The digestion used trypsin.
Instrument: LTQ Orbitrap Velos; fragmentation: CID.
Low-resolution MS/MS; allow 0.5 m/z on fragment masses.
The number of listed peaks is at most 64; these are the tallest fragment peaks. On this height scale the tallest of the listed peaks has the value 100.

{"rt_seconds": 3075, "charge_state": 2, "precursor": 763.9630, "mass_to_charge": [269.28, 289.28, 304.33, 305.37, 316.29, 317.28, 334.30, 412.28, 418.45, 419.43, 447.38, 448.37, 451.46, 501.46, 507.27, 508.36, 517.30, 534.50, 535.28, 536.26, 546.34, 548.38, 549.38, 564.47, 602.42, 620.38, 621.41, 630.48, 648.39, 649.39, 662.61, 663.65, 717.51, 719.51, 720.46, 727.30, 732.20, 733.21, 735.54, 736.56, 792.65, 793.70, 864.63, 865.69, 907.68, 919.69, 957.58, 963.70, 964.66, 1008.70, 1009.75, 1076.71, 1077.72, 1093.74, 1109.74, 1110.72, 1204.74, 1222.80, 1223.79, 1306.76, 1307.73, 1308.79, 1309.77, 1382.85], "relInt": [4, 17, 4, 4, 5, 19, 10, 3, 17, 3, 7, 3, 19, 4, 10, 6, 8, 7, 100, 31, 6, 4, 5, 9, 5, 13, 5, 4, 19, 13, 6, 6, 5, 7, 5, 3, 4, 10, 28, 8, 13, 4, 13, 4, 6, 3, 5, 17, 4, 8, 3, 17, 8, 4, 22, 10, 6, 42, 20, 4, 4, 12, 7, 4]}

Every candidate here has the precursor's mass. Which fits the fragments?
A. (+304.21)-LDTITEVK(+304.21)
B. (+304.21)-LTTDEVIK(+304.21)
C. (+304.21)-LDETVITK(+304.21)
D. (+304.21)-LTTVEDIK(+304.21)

B = (+304.21)-LTTDEVIK(+304.21).

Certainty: firm
Fragment annotation: 418.45 = b1, 419.43 = b1 isotope, 451.46 = y1, 501.46 = b2-H2O, 564.47 = y2, 602.42 = b3-H2O, 620.38 = b3, 621.41 = b3 isotope, 663.65 = y3, 717.51 = b4-H2O, 735.54 = b4, 736.56 = b4 isotope, 792.65 = y4, 793.70 = y4 isotope, 864.63 = b5, 865.69 = b5 isotope, 907.68 = y5, 963.70 = b6, 964.66 = b6 isotope, 1008.70 = y6, 1009.75 = y6 isotope, 1076.71 = b7, 1077.72 = b7 isotope, 1109.74 = y7, 1110.72 = y7 isotope